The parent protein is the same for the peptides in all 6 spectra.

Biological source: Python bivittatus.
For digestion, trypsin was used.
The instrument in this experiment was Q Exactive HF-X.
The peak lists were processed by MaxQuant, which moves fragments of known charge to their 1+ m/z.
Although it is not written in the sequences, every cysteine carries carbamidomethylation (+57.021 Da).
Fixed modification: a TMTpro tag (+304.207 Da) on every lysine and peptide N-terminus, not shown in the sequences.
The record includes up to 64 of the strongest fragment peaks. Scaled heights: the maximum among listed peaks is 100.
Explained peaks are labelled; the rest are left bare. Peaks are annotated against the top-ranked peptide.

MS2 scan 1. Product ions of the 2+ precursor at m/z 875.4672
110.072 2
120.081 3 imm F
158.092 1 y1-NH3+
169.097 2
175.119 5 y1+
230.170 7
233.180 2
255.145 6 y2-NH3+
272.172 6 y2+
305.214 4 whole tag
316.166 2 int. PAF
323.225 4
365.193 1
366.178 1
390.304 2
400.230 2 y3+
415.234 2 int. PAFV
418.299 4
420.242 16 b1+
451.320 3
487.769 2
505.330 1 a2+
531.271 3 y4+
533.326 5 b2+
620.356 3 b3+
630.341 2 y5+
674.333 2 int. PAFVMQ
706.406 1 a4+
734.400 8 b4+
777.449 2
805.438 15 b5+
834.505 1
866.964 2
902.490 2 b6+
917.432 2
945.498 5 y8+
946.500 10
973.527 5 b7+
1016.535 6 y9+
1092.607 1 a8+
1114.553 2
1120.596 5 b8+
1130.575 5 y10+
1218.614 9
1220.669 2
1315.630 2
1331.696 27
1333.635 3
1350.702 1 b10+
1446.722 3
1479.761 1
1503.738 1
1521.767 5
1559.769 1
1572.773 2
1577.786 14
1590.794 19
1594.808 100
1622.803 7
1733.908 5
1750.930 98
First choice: DLSNAPAFVMQPR
Reliability: 0.99

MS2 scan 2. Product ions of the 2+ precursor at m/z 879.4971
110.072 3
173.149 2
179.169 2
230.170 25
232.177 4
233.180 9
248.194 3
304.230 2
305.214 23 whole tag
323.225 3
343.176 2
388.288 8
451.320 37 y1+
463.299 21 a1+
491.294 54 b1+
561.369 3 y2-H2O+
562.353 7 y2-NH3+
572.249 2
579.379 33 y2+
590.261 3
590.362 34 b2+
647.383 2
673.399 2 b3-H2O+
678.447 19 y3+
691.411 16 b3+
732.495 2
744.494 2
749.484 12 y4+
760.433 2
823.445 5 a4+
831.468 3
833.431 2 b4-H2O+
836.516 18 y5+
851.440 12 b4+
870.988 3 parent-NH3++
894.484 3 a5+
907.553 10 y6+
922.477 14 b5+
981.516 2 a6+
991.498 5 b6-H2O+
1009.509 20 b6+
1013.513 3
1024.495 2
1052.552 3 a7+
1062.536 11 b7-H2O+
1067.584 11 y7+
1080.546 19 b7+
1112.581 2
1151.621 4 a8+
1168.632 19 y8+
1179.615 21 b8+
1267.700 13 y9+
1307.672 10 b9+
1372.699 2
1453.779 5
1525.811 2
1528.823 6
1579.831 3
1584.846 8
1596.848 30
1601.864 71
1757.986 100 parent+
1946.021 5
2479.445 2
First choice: WVTCASAVQK
Reliability: 0.99

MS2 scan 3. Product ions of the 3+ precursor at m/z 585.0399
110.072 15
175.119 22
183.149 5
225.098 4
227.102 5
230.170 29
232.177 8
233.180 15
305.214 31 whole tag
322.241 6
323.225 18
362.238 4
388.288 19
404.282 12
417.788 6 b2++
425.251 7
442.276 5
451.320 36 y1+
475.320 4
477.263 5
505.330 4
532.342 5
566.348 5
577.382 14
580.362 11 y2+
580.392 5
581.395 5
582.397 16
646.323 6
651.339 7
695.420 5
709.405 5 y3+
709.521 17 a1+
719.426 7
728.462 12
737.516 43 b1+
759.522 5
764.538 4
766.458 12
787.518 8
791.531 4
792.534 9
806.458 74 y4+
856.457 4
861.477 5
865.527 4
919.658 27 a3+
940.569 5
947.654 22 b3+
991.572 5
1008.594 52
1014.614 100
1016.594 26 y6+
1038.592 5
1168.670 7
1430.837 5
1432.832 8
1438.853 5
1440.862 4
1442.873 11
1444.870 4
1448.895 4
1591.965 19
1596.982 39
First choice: KPIPEEK
Reliability: 0.99

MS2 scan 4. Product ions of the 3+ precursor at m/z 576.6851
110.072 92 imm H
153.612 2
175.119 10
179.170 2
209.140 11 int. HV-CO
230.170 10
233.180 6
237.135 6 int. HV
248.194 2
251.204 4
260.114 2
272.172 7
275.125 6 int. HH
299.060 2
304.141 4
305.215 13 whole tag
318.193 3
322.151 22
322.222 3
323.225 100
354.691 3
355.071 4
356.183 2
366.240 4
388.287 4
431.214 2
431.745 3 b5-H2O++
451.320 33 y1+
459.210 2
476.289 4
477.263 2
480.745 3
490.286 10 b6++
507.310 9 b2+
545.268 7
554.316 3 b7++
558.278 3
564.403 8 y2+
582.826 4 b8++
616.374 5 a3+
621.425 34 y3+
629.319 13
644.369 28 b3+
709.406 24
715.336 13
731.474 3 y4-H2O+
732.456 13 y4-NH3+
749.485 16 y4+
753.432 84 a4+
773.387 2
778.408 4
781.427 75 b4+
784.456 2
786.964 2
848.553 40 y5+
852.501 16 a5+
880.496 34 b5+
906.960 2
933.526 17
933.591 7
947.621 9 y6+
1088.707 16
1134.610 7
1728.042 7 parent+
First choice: TTHHVVQGLK
Reliability: 0.99

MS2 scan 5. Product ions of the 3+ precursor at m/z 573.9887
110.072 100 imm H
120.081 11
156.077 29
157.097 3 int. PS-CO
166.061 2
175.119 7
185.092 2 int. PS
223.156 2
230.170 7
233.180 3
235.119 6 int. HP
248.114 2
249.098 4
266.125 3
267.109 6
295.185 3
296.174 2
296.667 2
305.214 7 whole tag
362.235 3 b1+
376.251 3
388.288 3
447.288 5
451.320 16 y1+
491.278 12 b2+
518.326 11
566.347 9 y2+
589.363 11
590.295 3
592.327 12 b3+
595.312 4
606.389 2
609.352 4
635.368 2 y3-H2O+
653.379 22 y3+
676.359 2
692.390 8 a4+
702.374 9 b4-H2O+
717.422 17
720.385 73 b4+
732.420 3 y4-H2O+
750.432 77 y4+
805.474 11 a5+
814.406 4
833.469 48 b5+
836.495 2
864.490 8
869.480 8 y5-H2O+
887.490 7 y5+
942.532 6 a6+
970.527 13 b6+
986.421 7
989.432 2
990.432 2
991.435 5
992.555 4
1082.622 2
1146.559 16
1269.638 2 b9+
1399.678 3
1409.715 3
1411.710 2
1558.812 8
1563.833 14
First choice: GETQIHPSDK
Reliability: 0.99

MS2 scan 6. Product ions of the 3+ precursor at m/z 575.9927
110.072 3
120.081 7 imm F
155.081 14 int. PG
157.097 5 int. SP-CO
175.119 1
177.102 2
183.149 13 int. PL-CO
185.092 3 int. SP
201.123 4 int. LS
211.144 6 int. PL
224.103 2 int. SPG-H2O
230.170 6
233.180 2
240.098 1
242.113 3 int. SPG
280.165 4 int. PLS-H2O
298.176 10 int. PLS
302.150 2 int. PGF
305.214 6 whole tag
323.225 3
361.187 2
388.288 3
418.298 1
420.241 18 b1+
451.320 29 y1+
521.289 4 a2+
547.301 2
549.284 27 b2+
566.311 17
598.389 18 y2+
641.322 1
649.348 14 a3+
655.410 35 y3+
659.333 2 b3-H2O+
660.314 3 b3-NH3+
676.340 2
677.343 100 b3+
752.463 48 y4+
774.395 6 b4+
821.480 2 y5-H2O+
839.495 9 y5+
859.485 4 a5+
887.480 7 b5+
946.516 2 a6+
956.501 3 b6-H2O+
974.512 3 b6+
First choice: DEQPLSPGFK
Reliability: 0.99

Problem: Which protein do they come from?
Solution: Titin (TTN, A0A9F5I8Y1).